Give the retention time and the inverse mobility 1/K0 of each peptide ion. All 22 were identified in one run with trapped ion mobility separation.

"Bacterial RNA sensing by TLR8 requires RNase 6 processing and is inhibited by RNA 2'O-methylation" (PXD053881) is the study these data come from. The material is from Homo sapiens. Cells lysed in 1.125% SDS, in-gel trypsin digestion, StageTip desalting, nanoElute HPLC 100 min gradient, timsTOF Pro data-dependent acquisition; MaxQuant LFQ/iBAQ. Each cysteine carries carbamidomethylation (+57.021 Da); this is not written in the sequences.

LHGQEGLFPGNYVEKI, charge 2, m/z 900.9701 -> 1/K0 1.096, RT 65.9 min
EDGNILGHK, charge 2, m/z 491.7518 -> 1/K0 0.830, RT 9.5 min
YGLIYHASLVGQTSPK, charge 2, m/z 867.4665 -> 1/K0 1.126, RT 49.3 min
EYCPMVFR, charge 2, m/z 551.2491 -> 1/K0 0.884, RT 46.5 min
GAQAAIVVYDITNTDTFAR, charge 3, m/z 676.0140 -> 1/K0 0.932, RT 79.0 min
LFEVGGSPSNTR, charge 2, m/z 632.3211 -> 1/K0 0.926, RT 32.8 min
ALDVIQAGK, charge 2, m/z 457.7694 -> 1/K0 0.796, RT 26.9 min
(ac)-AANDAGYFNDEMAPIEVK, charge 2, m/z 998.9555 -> 1/K0 1.162, RT 71.1 min
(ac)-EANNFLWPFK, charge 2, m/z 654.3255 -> 1/K0 0.937, RT 88.2 min
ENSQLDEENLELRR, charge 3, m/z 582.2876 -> 1/K0 0.841, RT 34.0 min
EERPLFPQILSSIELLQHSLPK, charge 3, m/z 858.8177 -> 1/K0 1.080, RT 92.4 min
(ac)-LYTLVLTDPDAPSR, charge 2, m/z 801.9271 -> 1/K0 1.050, RT 81.6 min
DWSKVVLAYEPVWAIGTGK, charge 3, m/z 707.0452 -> 1/K0 0.887, RT 88.2 min
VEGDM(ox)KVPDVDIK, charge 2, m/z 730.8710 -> 1/K0 0.990, RT 31.2 min
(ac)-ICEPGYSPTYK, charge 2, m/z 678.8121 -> 1/K0 0.963, RT 46.5 min
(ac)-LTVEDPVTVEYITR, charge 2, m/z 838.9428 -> 1/K0 1.060, RT 77.8 min
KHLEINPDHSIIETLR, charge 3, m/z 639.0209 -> 1/K0 0.870, RT 46.4 min
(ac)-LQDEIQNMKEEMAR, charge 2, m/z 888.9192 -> 1/K0 1.109, RT 60.0 min
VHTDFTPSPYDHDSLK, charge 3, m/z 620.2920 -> 1/K0 0.897, RT 32.3 min
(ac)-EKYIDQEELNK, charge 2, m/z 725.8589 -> 1/K0 0.979, RT 32.4 min
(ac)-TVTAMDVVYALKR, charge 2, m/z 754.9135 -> 1/K0 1.086, RT 76.3 min
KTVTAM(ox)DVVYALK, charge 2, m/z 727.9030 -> 1/K0 1.033, RT 51.3 min